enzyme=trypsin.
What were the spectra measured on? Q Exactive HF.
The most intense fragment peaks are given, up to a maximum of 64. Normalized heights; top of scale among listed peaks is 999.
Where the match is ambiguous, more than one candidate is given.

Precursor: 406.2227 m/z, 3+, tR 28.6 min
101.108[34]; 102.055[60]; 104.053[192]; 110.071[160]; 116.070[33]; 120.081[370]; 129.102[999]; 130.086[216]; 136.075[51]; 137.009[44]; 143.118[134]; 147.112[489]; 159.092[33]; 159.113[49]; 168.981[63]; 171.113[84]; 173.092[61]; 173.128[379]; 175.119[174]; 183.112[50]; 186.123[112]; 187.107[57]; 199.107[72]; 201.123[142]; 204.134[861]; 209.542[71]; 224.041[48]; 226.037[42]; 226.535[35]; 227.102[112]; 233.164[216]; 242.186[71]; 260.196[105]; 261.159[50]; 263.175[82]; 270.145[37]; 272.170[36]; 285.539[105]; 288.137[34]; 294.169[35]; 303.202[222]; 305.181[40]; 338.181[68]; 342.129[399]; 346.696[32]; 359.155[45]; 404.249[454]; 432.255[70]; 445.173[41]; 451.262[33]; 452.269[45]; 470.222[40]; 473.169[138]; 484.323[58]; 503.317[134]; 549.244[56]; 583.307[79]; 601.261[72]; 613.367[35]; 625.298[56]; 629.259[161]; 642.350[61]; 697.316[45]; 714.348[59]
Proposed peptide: IKPEDMVTVGK
Confidence: fairly high
Not ruled out: none in contention
Modified residues: none; Formula: C53H93N13O17S; Matched intensity: 55%; Backbone bonds with an ion: 7 of 10; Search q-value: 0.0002
Assigned peaks: 101.108 -> immonium K, 102.055 -> immonium E, 104.053 -> immonium M, 129.102 -> y1-H2O, 130.086 -> y1-NH3, 147.112 -> y1, 186.123 -> y2-H2O, 187.107 -> y2-NH3, 204.134 -> y2, 242.186 -> b2, 303.202 -> y3, 342.129 -> PED internal, 404.249 -> y4, 470.222 -> KPED internal, 473.169 -> PEDM internal, 503.317 -> y5, 583.307 -> b5, 697.316 -> b6-NH3, 714.348 -> b6